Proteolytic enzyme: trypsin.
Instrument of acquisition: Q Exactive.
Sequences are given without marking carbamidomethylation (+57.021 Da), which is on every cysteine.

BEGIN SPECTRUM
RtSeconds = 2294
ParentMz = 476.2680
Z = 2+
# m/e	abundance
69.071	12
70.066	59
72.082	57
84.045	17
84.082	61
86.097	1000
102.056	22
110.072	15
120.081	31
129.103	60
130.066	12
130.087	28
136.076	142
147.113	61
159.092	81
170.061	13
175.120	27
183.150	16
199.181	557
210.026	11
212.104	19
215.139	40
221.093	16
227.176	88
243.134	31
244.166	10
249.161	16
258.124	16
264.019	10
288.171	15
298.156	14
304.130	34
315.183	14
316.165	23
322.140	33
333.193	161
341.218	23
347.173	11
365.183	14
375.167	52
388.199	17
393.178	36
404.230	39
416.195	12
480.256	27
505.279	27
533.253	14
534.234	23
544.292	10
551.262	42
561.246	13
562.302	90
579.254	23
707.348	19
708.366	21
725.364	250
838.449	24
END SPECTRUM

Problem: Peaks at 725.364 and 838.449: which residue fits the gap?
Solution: The interval measures 113.085 and matches leucine or isoleucine (L/I), residue mass 113.084.

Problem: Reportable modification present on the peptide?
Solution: Modifications to report: none.

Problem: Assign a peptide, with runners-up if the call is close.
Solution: LIYGTAWK [confident, 99%]

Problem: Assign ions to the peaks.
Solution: 84.082 = K-NH3 immonium, 86.097 = L/I immonium, 129.103 = y1-H2O+, 130.087 = y1-NH3+, 136.076 = Y immonium, 147.113 = y1+, 159.092 = W immonium, 199.181 = a2+, 221.093 = internal YG, 227.176 = b2+, 258.124 = internal AW, 304.130 = internal YGT-H2O, 315.183 = y2-H2O+, 316.165 = y2-NH3+, 322.140 = internal YGT, 333.193 = y2+, 393.178 = internal YGTA, 404.230 = y3+, 416.195 = internal GTAW, 505.279 = y4+, 544.292 = y5-H2O+, 562.302 = y5+, 707.348 = y6-H2O+, 725.364 = y6+, 838.449 = y7+